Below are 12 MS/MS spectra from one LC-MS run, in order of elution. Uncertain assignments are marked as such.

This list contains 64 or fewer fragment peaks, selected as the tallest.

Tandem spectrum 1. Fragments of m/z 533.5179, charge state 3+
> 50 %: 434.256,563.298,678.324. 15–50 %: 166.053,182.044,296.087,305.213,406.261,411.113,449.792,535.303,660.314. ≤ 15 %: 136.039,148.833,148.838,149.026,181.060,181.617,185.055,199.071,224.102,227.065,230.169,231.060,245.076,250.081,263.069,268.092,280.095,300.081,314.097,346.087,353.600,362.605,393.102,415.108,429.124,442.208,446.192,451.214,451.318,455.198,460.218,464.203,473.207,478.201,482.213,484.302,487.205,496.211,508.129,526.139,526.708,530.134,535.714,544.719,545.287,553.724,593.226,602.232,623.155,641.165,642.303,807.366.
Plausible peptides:
#1 (tmtpro)-EEDES(ph)DDDNM(ox) (99%)
Molecular formula: C51[13C]7H89N12[15N]2O34PS
From protein: Proteasome subunit alpha type-3 (PSMA3, P25788)
Taxon: Homo sapiens
Precursor neutral mass: 1597.532 Da
Order not fixed by the main ion series: S5-D8
Ions assigned: y1 (166.053); y2 (280.095); y8^3 (346.087); b1 (434.256); b2 (563.298); b3 (678.324); b4 (807.366); y2-NH3 (263.069); b2-H2O (545.287); b3-H2O (660.314); a1 (406.261); a2 (535.303); ED-H2O internal (227.065); DD internal (231.060); ED internal (245.076); cleaved tag (305.213)

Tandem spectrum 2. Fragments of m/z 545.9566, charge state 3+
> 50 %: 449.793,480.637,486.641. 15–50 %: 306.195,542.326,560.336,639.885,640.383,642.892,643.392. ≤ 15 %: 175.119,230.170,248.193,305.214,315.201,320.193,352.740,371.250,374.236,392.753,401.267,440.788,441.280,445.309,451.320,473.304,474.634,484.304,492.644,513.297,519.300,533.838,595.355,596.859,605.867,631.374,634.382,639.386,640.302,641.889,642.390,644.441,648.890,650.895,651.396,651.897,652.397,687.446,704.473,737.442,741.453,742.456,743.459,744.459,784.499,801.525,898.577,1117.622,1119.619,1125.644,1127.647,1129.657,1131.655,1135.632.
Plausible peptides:
#1 (tmtpro)-S(ph)VS(ph)PPPK(tmtpro)R (99%)
Molecular formula: C54[13C]14H118N14[15N]4O23P2
From protein: Serine/arginine-rich splicing factor 6 (SRSF6, Q13247)
Taxon: Homo sapiens
Precursor neutral mass: 1634.848 Da
Order not fixed by the main ion series: S1-S3, P6-K7
Ions assigned: y1 (175.119); y3 (704.473); y3^2 (352.740); y4 (801.525); y4^2 (401.267); y5 (898.577); y5^2 (449.793); y3-NH3 (687.446); y4-NH3 (784.499); y4-NH3^2 (392.753); y5-NH3^2 (441.280); y6-H3PO4^2 (484.304); y7-H3PO4^2 (533.838); b2-H3PO4 (473.304); b3-H3PO4 (640.302); parent-H3PO4^3 (513.297); cleaved tag (305.214)

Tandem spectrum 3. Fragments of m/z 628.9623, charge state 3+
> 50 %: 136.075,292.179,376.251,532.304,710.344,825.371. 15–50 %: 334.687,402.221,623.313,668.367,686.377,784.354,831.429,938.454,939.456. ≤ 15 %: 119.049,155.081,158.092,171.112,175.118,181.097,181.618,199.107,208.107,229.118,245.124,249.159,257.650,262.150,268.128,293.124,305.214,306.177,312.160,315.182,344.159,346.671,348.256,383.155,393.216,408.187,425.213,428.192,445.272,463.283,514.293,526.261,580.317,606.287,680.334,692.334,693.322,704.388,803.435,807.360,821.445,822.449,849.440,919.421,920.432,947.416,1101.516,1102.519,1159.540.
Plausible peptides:
#1 (tmtpro)-ASS(ph)PGYIDSPTYSR (99%)
Molecular formula: C73[13C]7H123N18[15N]2O30P
From protein: Actin-binding LIM protein 3 (ABLIM3, O94929)
Taxon: Homo sapiens
Precursor neutral mass: 1883.865 Da
Order not fixed by the main ion series: S3-G5
Ions assigned: y1 (175.118); y2 (262.150); y3 (425.213); y4 (526.261); y5 (623.313); y5^2 (312.160); y6 (710.344); y7 (825.371); y8 (938.454); y9 (1101.516); b1 (376.251); b2 (463.283); b5 (784.354); b6 (947.416); y1-NH3 (158.092); y2-NH3 (245.124); y3-NH3 (408.187); y5-NH3 (606.287); y6-H2O (692.334); y6-NH3 (693.322); y6-H2O^2 (346.671); y7-H2O (807.360); b2-H2O (445.272); b3-H3PO4 (532.304); b5-H3PO4 (686.377); b6-H3PO4 (849.440); a1 (348.256); a6 (919.421); PG internal (155.081); PT-CO internal (171.112); PT-H2O internal (181.097); PT internal (199.107); ID internal (229.118); Imm-Y (136.075); cleaved tag (305.214); y8+i (939.456)

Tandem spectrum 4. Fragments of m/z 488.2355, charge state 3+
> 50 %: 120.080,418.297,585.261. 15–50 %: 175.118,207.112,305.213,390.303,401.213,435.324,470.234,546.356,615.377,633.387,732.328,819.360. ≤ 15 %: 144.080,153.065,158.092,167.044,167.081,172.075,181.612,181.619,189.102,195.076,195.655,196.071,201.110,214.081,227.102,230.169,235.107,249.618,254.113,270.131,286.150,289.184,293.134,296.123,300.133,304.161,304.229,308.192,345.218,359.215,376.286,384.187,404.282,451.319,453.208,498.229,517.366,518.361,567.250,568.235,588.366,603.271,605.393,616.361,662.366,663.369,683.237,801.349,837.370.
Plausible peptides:
#1 (tmtpro)-LQSFDS(ph)PER (99%)
Molecular formula: C54[13C]7H97N14[15N]2O23P
From protein: RNA-binding protein 6 (RBM6, P78332)
Taxon: Homo sapiens
Precursor neutral mass: 1461.685 Da
Order not fixed by the main ion series: D5-S6
Ions assigned: y1 (175.118); y2 (304.161); y3 (401.213); y3^2 (201.110); y5 (683.237); b1 (418.297); b2 (546.356); b3 (633.387); y1-NH3 (158.092); y2-H2O (286.150); y3-NH3 (384.187); y4-H3PO4 (470.234); y5-H3PO4 (585.261); y5-H3PO4^2 (293.134); y6-H3PO4 (732.328); y7-H3PO4 (819.360); b3-H2O (615.377); b3-NH3 (616.361); a1 (390.303); a2 (518.361); a3 (605.393); SF-CO internal (207.112); PE internal (227.102); SF internal (235.107); Imm-F (120.080); cleaved tag (305.213)

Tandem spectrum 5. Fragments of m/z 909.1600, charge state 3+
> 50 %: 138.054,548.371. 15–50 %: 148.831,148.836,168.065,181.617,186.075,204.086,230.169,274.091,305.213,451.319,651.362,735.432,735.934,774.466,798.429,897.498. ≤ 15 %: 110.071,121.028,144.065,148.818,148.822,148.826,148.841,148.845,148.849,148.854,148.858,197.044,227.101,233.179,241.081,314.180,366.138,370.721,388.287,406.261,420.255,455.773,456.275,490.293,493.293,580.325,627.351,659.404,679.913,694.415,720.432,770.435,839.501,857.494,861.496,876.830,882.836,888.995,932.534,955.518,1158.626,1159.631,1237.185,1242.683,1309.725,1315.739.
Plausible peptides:
#1 (tmtpro)-TSSAFVGK(tmtpro)T(ph)PEASPEPK(tmtpro) (99%)
Molecular formula: C100[13C]21H197N22[15N]6O39P
From protein: 26S proteasome non-ATPase regulatory subunit 1 (PSMD1, Q99460)
Taxon: Homo sapiens
Precursor neutral mass: 2724.458 Da
Order not fixed by the main ion series: G7-T9, P10-E11, P14-E15
Ions assigned: y1 (451.319); y2 (548.371); y4 (774.466); y5 (861.496); y6 (932.534); y8 (1158.626); b1 (406.261); b2 (493.293); b3 (580.325); b4 (651.362); b5 (798.429); b6 (897.498); y3-H2O (659.404); y12-H2O^2 (955.518); b9-H3PO4^2 (735.432); a5 (770.435); cleaved tag (305.213); b9-H3PO4^2+i (735.934); y8+i (1159.631)

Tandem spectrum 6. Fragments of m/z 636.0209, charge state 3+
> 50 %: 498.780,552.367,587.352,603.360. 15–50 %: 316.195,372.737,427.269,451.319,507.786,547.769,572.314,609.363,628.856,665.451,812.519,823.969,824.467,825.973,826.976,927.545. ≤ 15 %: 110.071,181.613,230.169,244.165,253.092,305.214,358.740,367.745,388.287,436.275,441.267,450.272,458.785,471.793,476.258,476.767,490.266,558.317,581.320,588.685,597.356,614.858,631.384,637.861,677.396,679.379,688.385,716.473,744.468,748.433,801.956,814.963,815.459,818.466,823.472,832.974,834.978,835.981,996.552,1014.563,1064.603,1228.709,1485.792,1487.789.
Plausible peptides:
#1 (tmtpro)-RTS(ph)IHDFLTK(tmtpro) (80%)
#2 (tmtpro)-RT(ph)SIHDFLTK(tmtpro) (15%)
Too few site-determining ions to place the modification firmly.
From protein: Girdin (CCDC88A, Q3V6T2)
Taxon: Homo sapiens
Precursor neutral mass: 1905.041 Da
Ions assigned under the best match: y1 (451.319); y2 (552.367); y3 (665.451); y4 (812.519); y5 (927.545); y6 (1064.603); b6^2 (547.769); b3-H3PO4 (631.384); b3-H3PO4^2 (316.195); b4-H3PO4 (744.468); b4-H3PO4^2 (372.737); b5-H3PO4^2 (441.267); b6-H3PO4 (996.552); b6-H3PO4^2 (498.780); b7-H3PO4^2 (572.314); b8-H3PO4^2 (628.856); b9-H3PO4^2 (679.379); parent-H3PO4^3 (603.360); HD internal (253.092); Imm-H (110.071); cleaved tag (305.214)

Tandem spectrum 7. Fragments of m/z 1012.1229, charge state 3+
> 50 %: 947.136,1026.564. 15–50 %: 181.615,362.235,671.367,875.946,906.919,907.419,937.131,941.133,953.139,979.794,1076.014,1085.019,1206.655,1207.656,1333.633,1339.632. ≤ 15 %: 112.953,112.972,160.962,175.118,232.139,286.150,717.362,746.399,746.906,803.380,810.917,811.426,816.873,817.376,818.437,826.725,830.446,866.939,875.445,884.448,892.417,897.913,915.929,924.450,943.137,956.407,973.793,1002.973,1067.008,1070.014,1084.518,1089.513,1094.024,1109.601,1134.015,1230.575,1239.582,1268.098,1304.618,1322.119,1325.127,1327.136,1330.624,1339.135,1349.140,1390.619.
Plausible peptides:
#1 (tmtpro)-GPPDFS(ph)SDEEREPT(ph)PVLGSGAAAAGR (55%)
#2 (tmtpro)-GPPDFSS(ph)DEEREPT(ph)PVLGSGAAAAGR (45%)
Too few site-determining ions to place the modification firmly.
From protein: Lamina-associated polypeptide 2, isoform alpha (TMPO, P42166)
Taxon: Homo sapiens
Precursor neutral mass: 3033.347 Da
Ions assigned under the best match: y1 (175.118); y2 (232.139); y9 (717.362); y10 (830.446); y12 (1026.564); b1 (362.235); b4 (671.367); b5 (818.437); y3-NH3 (286.150); y13-H3PO4 (1109.601); y14-H3PO4 (1206.655); y16-H3PO4^2 (746.399); y17-H3PO4^2 (810.917); y18-H3PO4^2 (875.445); y18-NH3^2 (915.929); b8-H3PO4 (1089.513); b12-H3PO4^2 (816.873); y17-H3PO4^2+i (811.426); b12-H3PO4^2+i (817.376); y18-H3PO4^2+i (875.946); y14-H3PO4+i (1207.656)

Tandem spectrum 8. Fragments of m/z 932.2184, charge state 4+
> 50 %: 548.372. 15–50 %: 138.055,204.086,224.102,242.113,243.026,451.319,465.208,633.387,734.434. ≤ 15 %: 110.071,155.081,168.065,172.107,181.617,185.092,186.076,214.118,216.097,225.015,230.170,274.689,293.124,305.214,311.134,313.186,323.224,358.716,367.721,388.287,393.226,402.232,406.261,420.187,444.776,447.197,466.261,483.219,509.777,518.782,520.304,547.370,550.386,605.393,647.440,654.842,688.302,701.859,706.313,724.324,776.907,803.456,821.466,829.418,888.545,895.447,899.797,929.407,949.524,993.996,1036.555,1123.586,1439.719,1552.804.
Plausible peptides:
#1 (tmtpro)-TNLTSQSSTTNLPGS(ph)PGSPGSPGSPGSPGSVPK(tmtpro) (20%)
#2 (tmtpro)-TNLTSQSSTTNLPGSPGS(ph)PGSPGSPGSPGSVPK(tmtpro) (20%)
#3 (tmtpro)-TNLTSQSSTTNLPGSPGSPGS(ph)PGSPGSPGSVPK(tmtpro) (20%)
#4 (tmtpro)-TNLTSQSSTTNLPGSPGSPGSPGSPGS(ph)PGSVPK(tmtpro) (15%)
Too few site-determining ions to place the modification firmly.
Precursor neutral mass: 3724.844 Da
Ions assigned under the best match: y1 (451.319); y2 (548.372); y2^2 (274.689); y3 (647.440); y6 (888.545); y6^2 (444.776); b1 (406.261); b2 (520.304); b3 (633.387); b4 (734.434); b5 (821.466); b6 (949.524); b7 (1036.555); b8 (1123.586); b11 (1439.719); b12 (1552.804); b5-H2O (803.456); a3 (605.393); PG internal (155.081); SP internal (185.092); SQ internal (216.097); PGS-H2O internal (224.102); PGS internal (242.113); PGSPGS internal (483.219); cleaved tag (305.214)

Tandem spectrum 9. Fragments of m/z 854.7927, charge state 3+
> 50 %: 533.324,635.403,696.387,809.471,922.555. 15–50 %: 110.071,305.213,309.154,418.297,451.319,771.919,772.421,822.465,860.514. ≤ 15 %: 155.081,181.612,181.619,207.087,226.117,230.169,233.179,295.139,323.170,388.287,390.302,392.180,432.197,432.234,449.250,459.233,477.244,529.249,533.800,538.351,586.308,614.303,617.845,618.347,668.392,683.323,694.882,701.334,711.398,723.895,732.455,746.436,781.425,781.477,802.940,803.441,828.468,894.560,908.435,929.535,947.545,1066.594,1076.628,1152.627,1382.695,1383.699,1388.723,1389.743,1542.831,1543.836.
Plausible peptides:
#1 (tmtpro)-IDYLLPGPGPAHS(ph)PQPSK(tmtpro) (99%)
Molecular formula: C102[13C]14H183N24[15N]4O34P
From protein: Disks large homolog 5 (DLG5, Q8TDM6)
Taxon: Homo sapiens
Precursor neutral mass: 2561.356 Da
Order not fixed by the main ion series: P6-G7, P8-S13, P14-Q15
Ions assigned: y1 (451.319); y2 (538.351); y3 (635.403); y5 (860.514); b1 (418.297); b2 (533.324); b3 (696.387); b4 (809.471); b5 (922.555); b7 (1076.628); y4-NH3 (746.436); y6-H3PO4 (929.535); y7-H3PO4 (1066.594); y7-H3PO4^2 (533.800); y9-H3PO4^2 (617.845); y11-H3PO4^2 (694.882); y13-H3PO4 (1542.831); y13-H3PO4^2 (771.919); y14-H3PO4^2 (828.468); b13-H3PO4^2 (802.940); a1 (390.302); a3 (668.392); a4 (781.477); a5 (894.560); PG internal (155.081); PQ internal (226.117); PGPG internal (309.154); PQP internal (323.170); DYL internal (392.180); PGPGPA internal (477.244); Imm-H (110.071); cleaved tag (305.213); y9-H3PO4^2+i (618.347); y13-H3PO4^2+i (772.421)

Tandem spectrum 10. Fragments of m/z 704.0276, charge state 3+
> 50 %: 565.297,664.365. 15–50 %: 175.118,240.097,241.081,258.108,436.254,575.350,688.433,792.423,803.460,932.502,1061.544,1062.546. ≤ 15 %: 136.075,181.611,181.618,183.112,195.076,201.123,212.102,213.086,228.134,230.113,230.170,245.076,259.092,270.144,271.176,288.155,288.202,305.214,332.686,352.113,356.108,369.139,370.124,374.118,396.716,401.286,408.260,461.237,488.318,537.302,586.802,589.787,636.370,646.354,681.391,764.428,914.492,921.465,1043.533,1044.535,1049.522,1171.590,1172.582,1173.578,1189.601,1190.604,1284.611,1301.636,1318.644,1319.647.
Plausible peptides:
#1 (tmtpro)-MEVQEQEEDISSLIR (99%)
Molecular formula: C82[13C]7H149N21[15N]2O33S
From protein: DNA-dependent protein kinase catalytic subunit (PRKDC, P78527)
Taxon: Homo sapiens
Precursor neutral mass: 2109.061 Da
Order not fixed by the main ion series: none
Ions assigned: y1 (175.118); y2 (288.202); y3 (401.286); y4 (488.318); y5 (575.350); y6 (688.433); y7 (803.460); y8 (932.502); y9 (1061.544); y10 (1189.601); y11 (1318.644); b1 (436.254); b2 (565.297); b3 (664.365); b4 (792.423); b5 (921.465); b6 (1049.522); y2-NH3 (271.176); y8-H2O (914.492); y9-H2O (1043.533); y10-H2O (1171.590); y10-NH3 (1172.582); b3-H2O (646.354); a1 (408.260); a2 (537.302); a3 (636.370); a4 (764.428); IS-H2O internal (183.112); IS internal (201.123); VQ internal (228.134); QE-CO internal (230.113); QE-H2O internal (240.097); EE-H2O internal (241.081); ED internal (245.076); QE internal (258.108); EE internal (259.092); ISS-H2O internal (270.144); ISS internal (288.155); EED-H2O internal (356.108); EED internal (374.118); cleaved tag (305.214); y9-H2O+i (1044.535); y9+i (1062.546); y10-NH3+i (1173.578)

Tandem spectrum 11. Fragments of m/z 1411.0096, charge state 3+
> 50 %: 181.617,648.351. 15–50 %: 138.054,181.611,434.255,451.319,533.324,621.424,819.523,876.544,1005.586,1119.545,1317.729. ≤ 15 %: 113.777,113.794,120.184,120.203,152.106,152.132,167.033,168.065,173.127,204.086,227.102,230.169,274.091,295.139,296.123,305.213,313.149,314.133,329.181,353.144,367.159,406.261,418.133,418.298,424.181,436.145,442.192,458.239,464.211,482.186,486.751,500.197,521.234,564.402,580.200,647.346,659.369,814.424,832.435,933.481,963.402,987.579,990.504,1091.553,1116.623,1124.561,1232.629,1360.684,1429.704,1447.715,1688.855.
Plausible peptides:
#1 (tmtpro)-EVDPSTGELQSLQM(ox)PESEGPSS(ph)LDPSQEGPTGLK(tmtpro) (35%)
#2 (tmtpro)-EVDPSTGELQSLQM(ox)PESEGPS(ph)SLDPSQEGPTGLK(tmtpro) (30%)
#3 (tmtpro)-EVDPSTGELQSLQM(ox)PES(ph)EGPSSLDPSQEGPTGLK(tmtpro) (30%)
Too few site-determining ions to place the modification firmly.
From protein: Sequestosome-1 (SQSTM1, Q13501)
Taxon: Homo sapiens
Precursor neutral mass: 4230.007 Da
Ions assigned under the best match: y1 (451.319); y2 (564.402); y3 (621.424); y5 (819.523); y6 (876.544); y7 (1005.586); y10 (1317.729); y10^2 (659.369); b1 (434.255); b2 (533.324); b3 (648.351); b5 (832.435); b6 (933.481); b7 (990.504); b8 (1119.545); b9 (1232.629); b10 (1360.684); b11 (1447.715); b13 (1688.855); y7-H2O (987.579); y8-NH3 (1116.623); b5-H2O (814.424); b11-H2O (1429.704); a1 (406.261); a8 (1091.553); PE internal (227.102); PSQ-H2O internal (295.139); PES-H2O internal (296.123); PSQ internal (313.149); PES internal (314.133); LQS internal (329.181); PSQE internal (442.192); PESEG internal (500.197); PSS(ph)LD internal (580.200); cleaved tag (305.213)

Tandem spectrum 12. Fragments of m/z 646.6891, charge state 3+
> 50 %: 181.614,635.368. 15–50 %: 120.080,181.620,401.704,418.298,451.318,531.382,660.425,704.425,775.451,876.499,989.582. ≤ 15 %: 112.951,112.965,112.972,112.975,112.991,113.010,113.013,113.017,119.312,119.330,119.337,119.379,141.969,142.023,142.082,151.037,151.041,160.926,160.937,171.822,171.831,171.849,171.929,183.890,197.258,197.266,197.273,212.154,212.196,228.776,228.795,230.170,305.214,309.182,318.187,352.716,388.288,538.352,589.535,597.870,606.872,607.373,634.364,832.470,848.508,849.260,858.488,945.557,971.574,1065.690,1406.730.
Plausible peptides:
#1 (tmtpro)-LLEDTLFPS(ph)SK(tmtpro) (98%)
Molecular formula: C73[13C]14H143N14[15N]4O28P
From protein: Chromosome alignment-maintaining phosphoprotein 1 (CHAMP1, Q96JM3)
Taxon: Homo sapiens
Precursor neutral mass: 1937.045 Da
Order not fixed by the main ion series: P8-S9
Ions assigned: y1 (451.318); y2 (538.352); y4^2 (401.704); b1 (418.298); b2 (531.382); b3 (660.425); b4 (775.451); b5 (876.499); b6 (989.582); y3-H3PO4 (607.373); y4-H3PO4 (704.425); y4-H3PO4^2 (352.716); b5-H2O (858.488); b6-H2O (971.574); a5 (848.508); Imm-F (120.080); cleaved tag (305.214)

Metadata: The sample derives from Homo sapiens. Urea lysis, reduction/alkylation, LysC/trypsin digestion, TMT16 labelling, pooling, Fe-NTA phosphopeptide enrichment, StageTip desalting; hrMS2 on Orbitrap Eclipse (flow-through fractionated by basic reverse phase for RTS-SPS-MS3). Conditions of this sample: strain: RPE1; material: cells; tmt mix: wild type and Cdh1 mutant, barasertib and untreated. Proteins were subjected to digestion with trypsin. For these measurements the instrument was Orbitrap Eclipse and fragmentation was done by HCD.